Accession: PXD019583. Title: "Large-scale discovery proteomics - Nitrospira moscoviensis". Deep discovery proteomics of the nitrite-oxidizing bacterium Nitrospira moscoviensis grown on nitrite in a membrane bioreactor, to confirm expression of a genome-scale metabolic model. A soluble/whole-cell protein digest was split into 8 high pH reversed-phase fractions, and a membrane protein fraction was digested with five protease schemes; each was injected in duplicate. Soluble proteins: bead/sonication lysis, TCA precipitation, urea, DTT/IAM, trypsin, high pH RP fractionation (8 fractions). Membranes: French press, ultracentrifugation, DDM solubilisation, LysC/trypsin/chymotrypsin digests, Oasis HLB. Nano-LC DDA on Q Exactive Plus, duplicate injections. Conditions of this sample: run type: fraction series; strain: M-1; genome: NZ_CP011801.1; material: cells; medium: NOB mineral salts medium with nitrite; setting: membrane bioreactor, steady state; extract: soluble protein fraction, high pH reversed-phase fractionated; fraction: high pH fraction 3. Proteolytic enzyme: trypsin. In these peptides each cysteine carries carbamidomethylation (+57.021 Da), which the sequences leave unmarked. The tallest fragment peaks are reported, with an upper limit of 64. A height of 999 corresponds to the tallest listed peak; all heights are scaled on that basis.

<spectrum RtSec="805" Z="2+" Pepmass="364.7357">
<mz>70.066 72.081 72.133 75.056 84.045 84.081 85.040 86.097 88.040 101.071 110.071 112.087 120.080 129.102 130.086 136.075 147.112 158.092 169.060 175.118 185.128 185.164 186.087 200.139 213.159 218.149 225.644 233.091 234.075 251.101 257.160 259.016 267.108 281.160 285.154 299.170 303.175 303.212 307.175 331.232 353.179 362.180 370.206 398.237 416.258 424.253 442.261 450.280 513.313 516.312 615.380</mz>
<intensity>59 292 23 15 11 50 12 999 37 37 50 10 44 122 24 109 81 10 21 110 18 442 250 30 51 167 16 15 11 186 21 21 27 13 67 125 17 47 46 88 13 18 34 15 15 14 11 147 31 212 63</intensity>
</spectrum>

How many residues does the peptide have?
Length: 7 residues.

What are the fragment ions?
ion	m/z
y1 +K	147.112
y2 +A	218.149
y3 +I	331.232
y5 +GQ	516.312
y6 +V	615.380
b2 +LV	213.159
b4 +GQ	398.237
y1-18	129.102
y1-17	130.086
y2-18	200.139
y4-17	442.261
a2	185.164
internal GQ-28	158.092
internal IA	185.128
internal GQ	186.087
internal VGQ	285.154
internal GQI	299.170
internal GQIA	370.206
imm V	72.081
imm Q-17	84.045
imm K-17	84.081
imm L/I	86.097
imm Q	101.071

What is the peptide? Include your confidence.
{"LVGQIAK": 0.98}

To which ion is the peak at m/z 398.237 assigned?
The identity of the m/z 398.237 peak is b4: the first 4 residues (LVGQ), charge 1+.

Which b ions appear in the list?
b2 and b4.

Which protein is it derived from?
Chaperone protein DnaK (dnaK, A0A0K2GDF1), residues 49 to 55.

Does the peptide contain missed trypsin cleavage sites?
Missed cleavages: none.